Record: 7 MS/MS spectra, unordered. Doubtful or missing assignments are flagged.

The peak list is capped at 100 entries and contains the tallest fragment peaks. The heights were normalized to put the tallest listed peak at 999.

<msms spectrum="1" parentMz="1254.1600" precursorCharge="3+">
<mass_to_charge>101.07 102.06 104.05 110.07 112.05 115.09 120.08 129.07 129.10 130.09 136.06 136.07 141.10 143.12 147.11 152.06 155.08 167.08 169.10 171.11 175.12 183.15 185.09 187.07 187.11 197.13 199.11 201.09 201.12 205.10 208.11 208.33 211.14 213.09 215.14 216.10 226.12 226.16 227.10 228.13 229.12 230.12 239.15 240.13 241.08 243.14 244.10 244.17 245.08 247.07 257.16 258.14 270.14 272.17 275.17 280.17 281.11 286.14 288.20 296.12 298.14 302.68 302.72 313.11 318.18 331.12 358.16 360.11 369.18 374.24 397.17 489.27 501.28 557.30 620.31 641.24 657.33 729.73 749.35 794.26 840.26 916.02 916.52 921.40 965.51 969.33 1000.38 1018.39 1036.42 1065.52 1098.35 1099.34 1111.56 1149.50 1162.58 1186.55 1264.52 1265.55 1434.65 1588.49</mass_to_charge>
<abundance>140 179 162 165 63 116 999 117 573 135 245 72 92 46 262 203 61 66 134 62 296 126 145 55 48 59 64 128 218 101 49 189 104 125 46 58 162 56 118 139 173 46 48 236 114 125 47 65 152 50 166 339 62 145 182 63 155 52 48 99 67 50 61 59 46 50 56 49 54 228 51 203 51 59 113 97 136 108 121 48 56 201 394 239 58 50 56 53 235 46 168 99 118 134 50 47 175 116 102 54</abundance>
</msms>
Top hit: QPS[+79.9663]PDHDEEMDDEFGASDLEGLDIDGDEMDVQK selected as M+2
ID confidence: more likely than not, 70%
Other contenders: QPSPDHDEEMDDEFGAS[+79.9663]DLEGLDIDGDEMDVQK selected as M+2 (less likely, 20%)
Same sequence; the site is what is uncertain.
Ion assignments (first sequence):
mz,ion
101.07,a(1)
102.06,imm. E
104.05,imm. M
110.07,imm. H
120.08,imm. F
129.10,y(1)-H2O
130.09,y(1)-NH3
147.11,y(1)
208.11,b(2)-H2O
216.10,int GAS
226.12,b(2)
257.16,y(2)-H2O
258.14,y(2)-NH3
275.17,y(2)
286.14,int GLD
331.12,int GASD
358.16,int DLE
360.11,int DDE
374.24,y(3)
489.27,y(4)
620.31,y(5)
729.73,b(12)-H2O(2+)
749.35,y(6)
794.26,b(13)-H2O(2+)
840.26,b(7)-NH3
921.40,y(8)
1036.42,y(9)
1098.35,b(9)-NH3
1149.50,y(10)
1434.65,y(13)
1588.49,b(13)-NH3

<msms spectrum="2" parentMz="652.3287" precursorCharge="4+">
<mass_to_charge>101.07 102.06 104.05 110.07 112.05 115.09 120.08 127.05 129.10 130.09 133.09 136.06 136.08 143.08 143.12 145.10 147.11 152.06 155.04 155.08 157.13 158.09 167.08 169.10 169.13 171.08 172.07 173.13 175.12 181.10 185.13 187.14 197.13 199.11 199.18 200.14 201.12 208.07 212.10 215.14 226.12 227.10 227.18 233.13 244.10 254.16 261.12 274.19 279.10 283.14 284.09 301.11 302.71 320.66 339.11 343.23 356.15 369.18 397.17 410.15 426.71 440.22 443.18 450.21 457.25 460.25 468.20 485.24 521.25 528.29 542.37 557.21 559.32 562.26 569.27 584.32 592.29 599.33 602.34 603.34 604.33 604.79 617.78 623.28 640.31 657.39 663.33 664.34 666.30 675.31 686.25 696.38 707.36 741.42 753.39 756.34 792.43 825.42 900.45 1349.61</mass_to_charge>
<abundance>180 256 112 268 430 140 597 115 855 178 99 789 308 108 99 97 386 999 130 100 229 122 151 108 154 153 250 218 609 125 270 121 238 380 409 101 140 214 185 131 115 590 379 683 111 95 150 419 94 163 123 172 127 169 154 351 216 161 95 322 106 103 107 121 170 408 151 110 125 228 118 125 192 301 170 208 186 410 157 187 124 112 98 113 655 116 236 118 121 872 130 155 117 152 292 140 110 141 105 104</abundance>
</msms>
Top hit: GNELAIVPEESSIAS[+79.9663]PSSVDAKPVK selected as M+2
ID confidence: more likely than not, 70%
Other contenders: GNELAIVPEESSIASPS[+79.9663]SVDAKPVK selected as M+2 (less likely, 10%); GNELAIVPEESSIASPSS[+79.9663]VDAKPVK selected as M+2 (less likely, 5%)
Same sequence; the site is what is uncertain.
Ion assignments (first sequence):
mz,ion
102.06,imm. E
129.10,y(1)-H2O
130.09,y(1)-NH3
147.11,y(1)
155.04,b(2)-NH3
172.07,b(2)
284.09,b(3)-NH3
301.11,b(3)
343.23,y(3)
397.17,b(4)-NH3
457.25,y(9)-NH3(2+)
468.20,b(5)-NH3
485.24,b(5)
542.37,y(5)
584.32,y(12)-H3PO4(2+)
657.39,y(6)
707.36,y(20)(3+)

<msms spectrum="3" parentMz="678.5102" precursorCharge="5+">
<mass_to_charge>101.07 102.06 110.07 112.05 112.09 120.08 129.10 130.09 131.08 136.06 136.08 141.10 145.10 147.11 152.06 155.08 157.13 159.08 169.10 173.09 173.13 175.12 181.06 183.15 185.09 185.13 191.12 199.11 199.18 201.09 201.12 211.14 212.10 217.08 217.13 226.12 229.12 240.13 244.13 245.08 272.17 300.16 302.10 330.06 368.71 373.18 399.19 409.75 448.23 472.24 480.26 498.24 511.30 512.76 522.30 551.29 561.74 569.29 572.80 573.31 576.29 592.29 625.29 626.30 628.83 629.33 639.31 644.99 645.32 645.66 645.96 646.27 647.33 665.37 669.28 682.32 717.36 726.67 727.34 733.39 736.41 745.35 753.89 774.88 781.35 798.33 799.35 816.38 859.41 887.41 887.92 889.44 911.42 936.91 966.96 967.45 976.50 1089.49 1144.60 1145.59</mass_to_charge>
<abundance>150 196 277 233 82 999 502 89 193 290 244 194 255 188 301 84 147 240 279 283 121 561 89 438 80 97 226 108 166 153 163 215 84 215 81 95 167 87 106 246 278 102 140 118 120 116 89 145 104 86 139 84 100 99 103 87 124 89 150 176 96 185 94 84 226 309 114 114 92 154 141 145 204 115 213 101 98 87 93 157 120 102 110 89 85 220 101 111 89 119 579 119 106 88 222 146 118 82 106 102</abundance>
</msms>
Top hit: TAAEVADSAALLDEGTPEDRVS[+79.9663]DEEAGKTGFR selected as M+1
ID confidence: highly likely, 90%
Explained intensity: 31%
Ion assignments:
mz,ion
102.06,imm. E
112.09,imm. R-NH3
120.08,imm. F
145.10,a(2)
155.08,b(2)-H2O
173.09,b(2)
175.12,y(1)
226.12,b(3)-H2O
244.13,b(3)
300.16,int AEV
302.10,int DEG
368.71,y(7)(2+)
373.18,b(4)
472.24,b(5)
480.26,y(4)
639.31,y(12)-H3PO4(2+)
665.37,y(6)
717.36,y(13)-H3PO4(2+)
727.34,b(8)-H2O
736.41,y(7)
774.88,y(14)-H3PO4(2+)
816.38,b(9)
887.41,b(10)
887.92,y(16)-H3PO4(2+)
936.91,y(16)(2+)
966.96,y(18)-H3PO4(2+)
976.50,y(9)-H2O

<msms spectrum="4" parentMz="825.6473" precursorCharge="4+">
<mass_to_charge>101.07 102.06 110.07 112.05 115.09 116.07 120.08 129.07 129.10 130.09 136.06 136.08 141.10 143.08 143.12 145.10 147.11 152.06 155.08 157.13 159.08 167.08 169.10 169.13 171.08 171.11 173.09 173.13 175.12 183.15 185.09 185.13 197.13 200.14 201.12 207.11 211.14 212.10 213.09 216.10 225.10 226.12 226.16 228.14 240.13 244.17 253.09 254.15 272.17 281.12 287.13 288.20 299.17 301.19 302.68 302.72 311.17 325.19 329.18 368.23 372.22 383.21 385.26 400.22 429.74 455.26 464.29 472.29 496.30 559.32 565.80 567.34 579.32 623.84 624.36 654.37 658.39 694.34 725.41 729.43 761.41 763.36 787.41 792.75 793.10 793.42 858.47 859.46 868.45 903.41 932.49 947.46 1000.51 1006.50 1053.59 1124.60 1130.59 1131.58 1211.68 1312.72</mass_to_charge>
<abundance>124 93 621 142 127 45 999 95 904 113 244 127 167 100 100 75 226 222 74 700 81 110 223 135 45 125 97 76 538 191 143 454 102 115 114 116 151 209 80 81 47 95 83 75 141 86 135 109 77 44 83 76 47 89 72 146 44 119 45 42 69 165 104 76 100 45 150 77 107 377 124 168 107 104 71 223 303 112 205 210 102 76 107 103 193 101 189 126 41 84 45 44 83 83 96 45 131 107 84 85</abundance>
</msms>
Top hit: ALAS[+79.9663]PTSSRPSPSDFMHHTASPNLAVSSPLR selected as M+1
ID confidence: about even, 45%
Other contenders: ALASPTSSRPS[+79.9663]PSDFMHHTASPNLAVSSPLR selected as M+1 (less likely, 25%); ALASPTSS[+79.9663]RPSPSDFMHHTASPNLAVSSPLR selected as M+1 (less likely, 5%); ALASPTS[+79.9663]SRPSPSDFMHHTASPNLAVSSPLR selected as M+1 (less likely, 5%)
Same sequence; the site is what is uncertain.
Ion assignments (first sequence):
mz,ion
110.07,imm. H
120.08,imm. F
157.13,a(2)
175.12,y(1)
185.13,b(2)
228.14,y(4)-NH3(2+)
288.20,y(2)
299.17,int NLA
325.19,b(4)-H3PO4
368.23,y(3)-NH3
385.26,y(3)
455.26,y(4)-NH3
472.29,y(4)
559.32,y(5)
658.39,y(6)
729.43,y(7)
1211.68,y(12)
1312.72,y(13)

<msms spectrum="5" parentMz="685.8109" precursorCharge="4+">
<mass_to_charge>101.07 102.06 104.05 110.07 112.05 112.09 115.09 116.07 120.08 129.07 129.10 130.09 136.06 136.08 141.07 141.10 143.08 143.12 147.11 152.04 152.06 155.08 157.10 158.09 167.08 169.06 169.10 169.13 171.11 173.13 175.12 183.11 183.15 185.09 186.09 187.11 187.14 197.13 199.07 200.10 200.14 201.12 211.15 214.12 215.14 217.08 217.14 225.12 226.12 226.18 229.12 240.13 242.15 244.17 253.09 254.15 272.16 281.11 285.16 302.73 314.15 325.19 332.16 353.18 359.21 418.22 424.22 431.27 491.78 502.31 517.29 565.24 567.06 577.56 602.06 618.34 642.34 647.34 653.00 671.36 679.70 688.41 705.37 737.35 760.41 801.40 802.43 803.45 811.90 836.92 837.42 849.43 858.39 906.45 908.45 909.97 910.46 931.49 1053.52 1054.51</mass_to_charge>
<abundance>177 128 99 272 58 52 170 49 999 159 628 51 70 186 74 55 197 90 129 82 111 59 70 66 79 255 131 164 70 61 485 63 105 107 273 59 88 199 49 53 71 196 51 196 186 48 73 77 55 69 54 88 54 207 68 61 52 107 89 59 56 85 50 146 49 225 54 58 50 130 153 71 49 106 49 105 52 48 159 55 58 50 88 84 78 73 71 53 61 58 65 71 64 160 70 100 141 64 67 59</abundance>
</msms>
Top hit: GQES[+79.9663]TARNSSEKPSFFGGSSTVGWR selected as M+1
ID confidence: less likely, 25%
Other contenders: GQESTARNSS[+79.9663]EKPSFFGGSSTVGWR selected as M+1 (less likely, 25%); GQESTARNS[+79.9663]SEKPSFFGGSSTVGWR selected as M+1 (less likely, 20%); GQEST[+79.9663]ARNSSEKPSFFGGSSTVGWR selected as M+1 (less likely, 10%)
Same sequence; the site is what is uncertain.
Ion assignments (first sequence):
mz,ion
101.07,imm. Q
102.06,imm. E
112.09,imm. R-NH3
120.08,imm. F
158.09,a(2)
169.06,b(2)-NH3
175.12,y(1)
186.09,b(2)
314.15,int PSF-H2O
332.16,int PSF
353.18,y(6)(2+)
418.22,y(3)
517.29,y(4)
565.24,b(11)-H3PO4(2+)
618.34,y(5)
705.37,y(6)
849.43,y(8)
906.45,y(9)
908.45,y(17)(2+)
1053.52,y(10)

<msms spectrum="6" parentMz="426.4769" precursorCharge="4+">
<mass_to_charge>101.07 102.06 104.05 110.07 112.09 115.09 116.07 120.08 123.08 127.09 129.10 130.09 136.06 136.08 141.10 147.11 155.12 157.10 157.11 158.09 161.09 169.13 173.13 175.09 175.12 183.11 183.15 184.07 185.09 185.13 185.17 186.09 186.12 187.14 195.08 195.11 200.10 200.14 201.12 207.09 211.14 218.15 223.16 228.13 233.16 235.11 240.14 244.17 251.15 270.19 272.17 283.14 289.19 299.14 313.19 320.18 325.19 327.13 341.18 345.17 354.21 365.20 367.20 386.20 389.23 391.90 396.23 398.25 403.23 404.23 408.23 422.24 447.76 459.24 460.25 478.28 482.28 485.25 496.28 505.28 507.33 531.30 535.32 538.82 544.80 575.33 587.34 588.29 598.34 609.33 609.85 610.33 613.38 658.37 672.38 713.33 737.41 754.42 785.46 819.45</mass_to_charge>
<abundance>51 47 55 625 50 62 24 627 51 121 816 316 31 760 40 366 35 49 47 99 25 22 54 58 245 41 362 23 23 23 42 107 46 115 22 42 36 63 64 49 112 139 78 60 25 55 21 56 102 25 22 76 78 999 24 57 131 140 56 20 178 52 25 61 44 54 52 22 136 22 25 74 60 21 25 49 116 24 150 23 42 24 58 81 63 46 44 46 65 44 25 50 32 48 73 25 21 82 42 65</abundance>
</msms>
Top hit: PPINLHIHS[+79.9663]PINAAK selected as M+1
ID confidence: almost certain, 99%
Explained intensity: 36%
Ion assignments:
mz,ion
110.07,imm. H
129.10,y(1)-H2O
130.09,y(1)-NH3
147.11,y(1)
195.11,b(2)
200.14,y(2)-H2O
201.12,y(2)-NH3
218.15,y(2)
289.19,y(3)
325.19,int PIN
365.20,int NLH
386.20,y(4)-NH3
403.23,y(4)
404.23,b(4)-H2O
422.24,b(4)
478.28,int INLH
496.28,b(9)-H3PO4(2+)
507.33,a(5)
535.32,b(5)
544.80,b(10)-H3PO4(2+)
575.33,int PINLH
613.38,y(6)
658.37,b(12)-H3PO4(2+)
672.38,b(6)
785.46,b(7)
819.45,y(8)-H3PO4

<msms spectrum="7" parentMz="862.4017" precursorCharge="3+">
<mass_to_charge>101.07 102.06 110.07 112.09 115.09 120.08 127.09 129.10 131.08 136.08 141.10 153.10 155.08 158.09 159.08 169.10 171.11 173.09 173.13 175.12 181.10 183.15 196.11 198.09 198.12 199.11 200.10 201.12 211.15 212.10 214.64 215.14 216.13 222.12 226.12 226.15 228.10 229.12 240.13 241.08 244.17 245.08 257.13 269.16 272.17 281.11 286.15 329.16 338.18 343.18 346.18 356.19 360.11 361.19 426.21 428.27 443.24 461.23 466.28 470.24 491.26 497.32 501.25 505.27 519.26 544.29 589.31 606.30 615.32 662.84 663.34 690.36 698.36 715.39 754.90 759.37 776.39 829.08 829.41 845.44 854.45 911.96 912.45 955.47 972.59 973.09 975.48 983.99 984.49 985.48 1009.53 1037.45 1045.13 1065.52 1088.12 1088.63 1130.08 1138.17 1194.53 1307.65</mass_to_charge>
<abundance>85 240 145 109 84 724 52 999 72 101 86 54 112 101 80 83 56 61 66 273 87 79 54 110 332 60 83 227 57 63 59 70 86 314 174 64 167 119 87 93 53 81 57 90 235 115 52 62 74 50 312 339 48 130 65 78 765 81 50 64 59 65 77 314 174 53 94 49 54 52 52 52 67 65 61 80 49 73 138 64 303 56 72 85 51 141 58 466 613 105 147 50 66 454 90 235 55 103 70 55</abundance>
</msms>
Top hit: SAS[+79.9663]KYGSDAQALLSDFFGTERPR selected as M+2
ID confidence: highly likely, 90%
Other contenders: S[+79.9663]ASKYGSDAQALLSDFFGTERPR selected as M+2 (less likely, 10%)
Same sequence; the site is what is uncertain.
Explained intensity: 43%
Ion assignments (first sequence):
mz,ion
101.07,imm. Q
102.06,imm. E
112.09,imm. R-NH3
120.08,imm. F
131.08,a(2)
136.08,imm. Y
158.09,y(1)-NH3
159.08,b(2)
175.12,y(1)
214.64,y(3)(2+)
228.10,b(3)-H3PO4
272.17,y(2)
356.19,b(4)-H3PO4
428.27,y(3)
505.27,y(8)(2+)
519.26,b(5)-H3PO4
606.30,y(10)(2+)
662.84,y(11)(2+)
663.34,y(11)(2+)+i
698.36,y(6)-NH3
715.39,y(6)
754.90,y(13)(2+)
829.08,prec-H3PO4(3+)
829.41,prec-H3PO4(3+)+i
854.45,y(15)(2+)
911.96,y(16)(2+)
955.47,y(17)(2+)
975.48,y(18)-NH3(2+)
983.99,y(18)(2+)
984.49,y(18)(2+)+i
1009.53,y(8)
1065.52,y(19)(2+)
1307.65,y(11)-NH3

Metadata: Origin (species): Neurospora crassa. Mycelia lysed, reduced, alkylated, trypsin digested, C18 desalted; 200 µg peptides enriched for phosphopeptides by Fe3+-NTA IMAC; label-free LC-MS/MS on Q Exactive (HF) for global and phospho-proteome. Enzymatic digestion was performed using trypsin.